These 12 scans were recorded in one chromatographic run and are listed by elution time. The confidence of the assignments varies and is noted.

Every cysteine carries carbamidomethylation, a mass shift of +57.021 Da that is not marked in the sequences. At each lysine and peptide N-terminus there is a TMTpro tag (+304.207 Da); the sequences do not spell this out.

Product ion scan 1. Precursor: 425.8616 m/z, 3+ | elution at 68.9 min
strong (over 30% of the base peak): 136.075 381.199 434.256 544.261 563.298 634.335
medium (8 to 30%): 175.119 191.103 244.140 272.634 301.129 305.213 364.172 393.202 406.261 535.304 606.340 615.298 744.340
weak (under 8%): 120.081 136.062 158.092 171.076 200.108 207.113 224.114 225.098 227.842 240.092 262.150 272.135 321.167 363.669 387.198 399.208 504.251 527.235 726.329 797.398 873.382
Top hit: EEAYHS[+79.9663]R
Confidence: firm, 99%
Mods: phosphorylation on S6; Stretches of unproven order: H5-S6
Fragment assignments: 175.119 y1, 240.092 y3++, 434.256 b1, 563.298 b2, 634.335 b3, 797.398 b4, 158.092 y1-NH3, 244.140 y2-H3PO4, 381.199 y3-H3PO4, 191.103 y3-H3PO4++, 544.261 y4-H3PO4, 272.634 y4-H3PO4++, 615.298 y5-H3PO4, 744.340 y6-H3PO4, 406.261 a1, 535.304 a2, 606.340 a3, 393.202 parent-H3PO4+++, 301.129 internal YH, 136.075 Imm-Y, 305.213 intact tag

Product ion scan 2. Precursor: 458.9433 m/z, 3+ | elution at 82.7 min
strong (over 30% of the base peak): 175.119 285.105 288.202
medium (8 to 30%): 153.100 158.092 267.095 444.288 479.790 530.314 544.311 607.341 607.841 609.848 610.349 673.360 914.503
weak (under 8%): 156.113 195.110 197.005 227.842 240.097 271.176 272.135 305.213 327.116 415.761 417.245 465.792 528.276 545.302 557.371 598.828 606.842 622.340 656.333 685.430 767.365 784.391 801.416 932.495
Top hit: RLQQQELR
Confidence: firm, 99%
Mods: only the fixed ones; Stretches of unproven order: none
Fragment assignments: 175.119 y1, 288.202 y2, 417.245 y3, 545.302 y4, 673.360 y5, 801.416 y6, 914.503 y7, 415.761 b4++, 479.790 b5++, 544.311 b6++, 158.092 y1-NH3, 271.176 y2-NH3, 528.276 y4-NH3, 656.333 y5-NH3, 784.391 y6-NH3, 557.371 b2-NH3, 685.430 b3-NH3, 305.213 intact tag

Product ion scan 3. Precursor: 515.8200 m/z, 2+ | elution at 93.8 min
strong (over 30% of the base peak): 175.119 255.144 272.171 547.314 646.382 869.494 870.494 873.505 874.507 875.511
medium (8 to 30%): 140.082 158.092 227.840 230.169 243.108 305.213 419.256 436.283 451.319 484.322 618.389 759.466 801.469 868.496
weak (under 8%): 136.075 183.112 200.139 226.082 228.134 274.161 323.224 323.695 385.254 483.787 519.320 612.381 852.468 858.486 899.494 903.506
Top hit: NGVALPR
Confidence: tentative, 50%
Next best: NGAVLPR [tentative, 40%]
Two adjacent residues could be the other way round.
Fragment assignments (top candidate): 175.119 y1, 272.171 y2, 385.254 y3, 612.381 y6, 419.256 b1, 646.382 b4, 759.466 b5, 158.092 y1-NH3, 255.144 y2-NH3, 618.389 a4, 228.134 internal GVA, 305.213 intact tag

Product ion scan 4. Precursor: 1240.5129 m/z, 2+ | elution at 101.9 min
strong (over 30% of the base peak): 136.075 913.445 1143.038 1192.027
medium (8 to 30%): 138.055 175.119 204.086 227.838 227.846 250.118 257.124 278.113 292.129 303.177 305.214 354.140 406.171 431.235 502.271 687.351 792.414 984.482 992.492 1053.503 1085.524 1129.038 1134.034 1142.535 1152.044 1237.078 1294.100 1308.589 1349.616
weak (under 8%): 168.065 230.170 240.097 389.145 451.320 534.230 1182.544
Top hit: RSEDES[+79.9663]ET[+79.9663]EDEEEK
Confidence: tentative, 55%
Fragment assignments: 451.320 y1, 792.414 b4, 305.214 intact tag

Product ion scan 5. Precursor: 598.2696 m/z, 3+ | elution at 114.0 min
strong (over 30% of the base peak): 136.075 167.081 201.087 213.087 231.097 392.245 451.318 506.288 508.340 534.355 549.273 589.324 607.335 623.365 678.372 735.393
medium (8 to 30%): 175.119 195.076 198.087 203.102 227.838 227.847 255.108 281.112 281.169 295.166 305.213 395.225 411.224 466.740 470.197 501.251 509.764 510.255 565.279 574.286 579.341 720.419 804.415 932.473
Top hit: SNTAGS[+79.9663]QSQVETEA
Confidence: good, 90%
Next best: SNTAGSQS[+79.9663]QVETEA [speculative, 5%]
Localization is not certain.
Mods: phosphorylation on S6; Stretches of unproven order: S6-A14
Fragment assignments (top candidate): 392.245 b1, 506.288 b2, 607.335 b3, 678.372 b4, 735.393 b5, 201.087 y2-H2O, 589.324 b3-H2O, 804.415 b6-H3PO4, 932.473 b7-H3PO4, 579.341 a3, 305.213 intact tag

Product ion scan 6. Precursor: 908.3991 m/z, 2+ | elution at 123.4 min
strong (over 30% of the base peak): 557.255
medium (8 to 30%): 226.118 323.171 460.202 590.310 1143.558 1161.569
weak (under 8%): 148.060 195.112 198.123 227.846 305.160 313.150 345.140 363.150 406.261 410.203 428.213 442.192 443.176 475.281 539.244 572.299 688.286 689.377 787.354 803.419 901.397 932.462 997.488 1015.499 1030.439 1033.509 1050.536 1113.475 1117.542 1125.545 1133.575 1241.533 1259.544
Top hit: TS[+79.9663]DVNETQPPQSE
Confidence: firm, 98%
Mods: phosphorylation on S2; Stretches of unproven order: S2-D3, T7-Q8, Q11-S12
Fragment assignments: 148.060 y1, 363.150 y3, 460.202 y4, 557.255 y5, 406.261 b1, 688.286 b3, 787.354 b4, 901.397 b5, 1030.439 b6, 1259.544 b8, 345.140 y3-H2O, 442.192 y4-H2O, 443.176 y4-NH3, 539.244 y5-H2O, 475.281 b2-H3PO4, 590.310 b3-H3PO4, 689.377 b4-H3PO4, 803.419 b5-H3PO4, 932.462 b6-H3PO4, 1033.509 b7-H3PO4, 1113.475 b7-H2O, 1161.569 b8-H3PO4, 1241.533 b8-H2O, 195.112 internal PP, 198.123 internal QP-CO, 226.118 internal QP, 313.150 internal PQS, 323.171 internal QPP, 410.203 internal PPQS

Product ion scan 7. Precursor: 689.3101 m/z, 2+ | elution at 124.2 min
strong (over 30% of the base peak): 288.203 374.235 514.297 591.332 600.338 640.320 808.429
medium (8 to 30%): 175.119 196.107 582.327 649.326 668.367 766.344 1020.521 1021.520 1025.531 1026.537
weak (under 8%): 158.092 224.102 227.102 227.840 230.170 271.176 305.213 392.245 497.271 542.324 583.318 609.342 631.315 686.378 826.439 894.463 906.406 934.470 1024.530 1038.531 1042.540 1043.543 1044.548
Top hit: S[+79.9663]PAGS[+79.9663]PELR
Confidence: firm, 99%
Mods: phosphorylation on S1 and phosphorylation on S5; Stretches of unproven order: P2-S5, P6-E7
Fragment assignments: 175.119 y1, 288.203 y2, 514.297 y4, 906.406 y8, 158.092 y1-NH3, 271.176 y2-NH3, 497.271 y4-NH3, 583.318 y5-H3PO4, 808.429 y8-H3PO4, 542.324 b3-H3PO4, 766.344 b5-H3PO4, 640.320 parent-H3PO4++, 305.213 intact tag

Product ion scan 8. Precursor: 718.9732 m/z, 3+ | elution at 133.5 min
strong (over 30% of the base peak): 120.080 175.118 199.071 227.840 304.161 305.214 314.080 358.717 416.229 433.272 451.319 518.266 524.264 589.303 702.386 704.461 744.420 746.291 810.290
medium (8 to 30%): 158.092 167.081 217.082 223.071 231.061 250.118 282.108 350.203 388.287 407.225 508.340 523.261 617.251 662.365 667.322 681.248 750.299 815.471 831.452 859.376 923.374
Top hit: QLS[+79.9663]ESESSLEM[+15.9949]DDER
Confidence: fair, 70%
Next best: QLSES[+79.9663]ESSLEM[+15.9949]DDER [speculative, 25%]
Localization is not certain.
Fragment assignments (top candidate): 175.118 y1, 304.161 y2, 681.248 y5, 810.290 y6, 923.374 y7, 433.272 b1, 158.092 y1-NH3, 617.251 y5-CH4SO, 746.291 y6-CH4SO, 859.376 y7-CH4SO, 744.420 b4-H3PO4, 831.452 b5-H3PO4, 305.214 intact tag

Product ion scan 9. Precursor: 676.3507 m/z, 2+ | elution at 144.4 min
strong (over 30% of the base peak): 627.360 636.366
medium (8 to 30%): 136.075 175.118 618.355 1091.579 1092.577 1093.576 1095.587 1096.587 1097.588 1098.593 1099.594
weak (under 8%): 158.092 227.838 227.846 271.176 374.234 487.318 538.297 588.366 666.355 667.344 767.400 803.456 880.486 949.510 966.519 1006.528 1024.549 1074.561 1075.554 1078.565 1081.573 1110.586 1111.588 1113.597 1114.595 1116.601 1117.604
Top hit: S[+79.9663]LTQSYLR
Confidence: firm, 99%
Mods: phosphorylation on S1; Stretches of unproven order: S5-L7
Fragment assignments: 175.118 y1, 538.297 y4, 666.355 y5, 767.400 y6, 880.486 y7, 158.092 y1-NH3, 271.176 y2-NH3, 487.318 b2-H3PO4, 588.366 b3-H3PO4, 803.456 b5-H3PO4, 966.519 b6-H3PO4, 627.360 parent-H3PO4++, 667.344 parent-H2O++, 136.075 Imm-Y

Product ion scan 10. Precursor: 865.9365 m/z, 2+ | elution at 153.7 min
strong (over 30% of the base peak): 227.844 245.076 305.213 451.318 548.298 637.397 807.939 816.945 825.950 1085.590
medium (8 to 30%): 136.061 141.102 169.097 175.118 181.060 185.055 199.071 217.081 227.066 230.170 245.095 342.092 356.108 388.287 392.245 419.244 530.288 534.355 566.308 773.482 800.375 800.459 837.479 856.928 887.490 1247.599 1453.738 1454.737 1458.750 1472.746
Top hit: SSS[+79.9663]PTSYWK
Confidence: good, 85%
Next best: SS[+79.9663]SPTSYWK [speculative, 10%]
Localization is not certain.
Mods: phosphorylation on S3; Stretches of unproven order: S2-S3, P4-T5
Fragment assignments (top candidate): 451.318 y1, 637.397 y2, 800.459 y3, 887.490 y4, 1085.590 y6, 392.245 b1, 548.298 b3-H3PO4, 816.945 parent-H3PO4++, 856.928 parent-H2O++, 305.213 intact tag

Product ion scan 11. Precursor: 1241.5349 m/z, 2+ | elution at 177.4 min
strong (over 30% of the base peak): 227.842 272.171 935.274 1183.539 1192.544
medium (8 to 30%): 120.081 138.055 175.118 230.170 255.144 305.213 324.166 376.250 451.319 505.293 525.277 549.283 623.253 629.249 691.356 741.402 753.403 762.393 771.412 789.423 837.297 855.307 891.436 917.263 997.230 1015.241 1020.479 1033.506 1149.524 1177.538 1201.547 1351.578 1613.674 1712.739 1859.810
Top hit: AEGEAEEESDFDVFPSS[+79.9663]PR
Confidence: good, 95%
Mods: phosphorylation on S17; Stretches of unproven order: G3-E4, S9-D10, F11-D12, P15-S17
Fragment assignments: 175.118 y1, 272.171 y2, 623.253 y5, 376.250 b1, 505.293 b2, 691.356 b4, 762.393 b5, 891.436 b6, 1020.479 b7, 1149.524 b8, 1351.578 b10, 1613.674 b12, 1712.739 b13, 1859.810 b14, 255.144 y2-NH3, 525.277 y5-H3PO4, 771.412 y7-H3PO4, 1033.506 y9-H3PO4, 1192.544 parent-H3PO4++, 120.081 Imm-F, 305.213 intact tag

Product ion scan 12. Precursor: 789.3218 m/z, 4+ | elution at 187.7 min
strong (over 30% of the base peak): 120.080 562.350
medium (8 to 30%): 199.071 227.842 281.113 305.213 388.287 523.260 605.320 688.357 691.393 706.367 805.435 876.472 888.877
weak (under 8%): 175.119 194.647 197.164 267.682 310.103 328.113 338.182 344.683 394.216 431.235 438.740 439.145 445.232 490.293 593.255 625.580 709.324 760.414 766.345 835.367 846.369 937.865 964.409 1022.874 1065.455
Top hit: GQDTVAIEGFT[+79.9663]DEEDTES[+79.9663]GGEGQYR
Confidence: good, 90%
Next best: GQDTVAIEGFTDEEDT[+79.9663]ES[+79.9663]GGEGQYR [speculative, 10%]
Localization is not certain.
Mods: phosphorylation on T11 and phosphorylation on S18; Stretches of unproven order: G1-Q2, I7-S18, G20-E21, G22-Q23
Fragment assignments (top candidate): 175.119 y1, 338.182 y2, 523.260 y4, 709.324 y6, 766.345 y7, 490.293 b2, 605.320 b3, 706.367 b4, 805.435 b5, 876.472 b6, 835.367 y8-H3PO4, 964.409 y9-H3PO4, 1065.455 y10-H3PO4, 688.357 b4-H2O, 120.080 Imm-F, 305.213 intact tag

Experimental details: The sample originates from Homo sapiens. The study identifies TBK1 phosphorylation targets linked to ALS/FTD by comparing isogenic induced pluripotent stem cell lines with different TBK1 genotypes, both as proliferating stem cells and as induced excitatory neurons. Samples were multiplexed with TMTpro 18-plex labels and analysed by phosphoproteomics normalised to protein abundance. Sample details: method: TMTpro 18-plex, Orbitrap HCD MS2. Protease for the digest: trypsin. Dissociation method: HCD.